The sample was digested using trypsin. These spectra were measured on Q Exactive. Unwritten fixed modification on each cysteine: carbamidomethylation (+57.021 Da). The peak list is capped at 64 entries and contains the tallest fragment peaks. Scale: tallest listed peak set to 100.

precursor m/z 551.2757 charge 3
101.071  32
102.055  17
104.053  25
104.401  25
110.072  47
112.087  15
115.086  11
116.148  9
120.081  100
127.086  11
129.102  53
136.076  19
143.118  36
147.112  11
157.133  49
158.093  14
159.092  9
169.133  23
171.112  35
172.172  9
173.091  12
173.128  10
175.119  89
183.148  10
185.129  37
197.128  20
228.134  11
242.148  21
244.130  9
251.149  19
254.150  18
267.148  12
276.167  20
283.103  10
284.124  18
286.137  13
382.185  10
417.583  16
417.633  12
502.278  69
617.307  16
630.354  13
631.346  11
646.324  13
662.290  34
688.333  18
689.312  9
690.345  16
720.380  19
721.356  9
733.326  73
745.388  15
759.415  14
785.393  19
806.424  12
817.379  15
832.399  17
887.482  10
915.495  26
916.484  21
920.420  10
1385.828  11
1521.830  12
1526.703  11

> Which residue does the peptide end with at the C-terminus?
That is arginine (R).

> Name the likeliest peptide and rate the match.
1) FPHPQLM(+15.99)PADPVMR, probability 0.99

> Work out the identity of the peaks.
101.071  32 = Imm-Q
102.055  17 = ?
104.053  25 = Imm-M
104.401  25 = ?
110.072  47 = Imm-H
112.087  15 = Imm-R-NH3
115.086  11 = ?
116.148  9 = ?
120.081  100 = Imm-F
127.086  11 = ?
129.102  53 = ?
136.076  19 = ?
143.118  36 = ?
147.112  11 = ?
157.133  49 = ?
158.093  14 = y1-NH3
159.092  9 = ?
169.133  23 = ?
171.112  35 = ?
172.172  9 = ?
173.091  12 = ?
173.128  10 = ?
175.119  89 = y1
183.148  10 = ?
185.129  37 = ?
197.128  20 = ?
228.134  11 = ?
242.148  21 = ?
244.130  9 = ?
251.149  19 = ?
254.150  18 = ?
267.148  12 = ?
276.167  20 = ?
283.103  10 = ?
284.124  18 = PAD internal
286.137  13 = ?
382.185  10 = b3
417.583  16 = ?
417.633  12 = ?
502.278  69 = y4
617.307  16 = y5
630.354  13 = ?
631.346  11 = ?
646.324  13 = ?
662.290  34 = ?
688.333  18 = y6
689.312  9 = ?
690.345  16 = ?
720.380  19 = b6
721.356  9 = ?
733.326  73 = ?
745.388  15 = ?
759.415  14 = ?
785.393  19 = y7
806.424  12 = ?
817.379  15 = ?
832.399  17 = ?
887.482  10 = ?
915.495  26 = ?
916.484  21 = ?
920.420  10 = ?
1385.828  11 = ?
1521.830  12 = ?
1526.703  11 = ?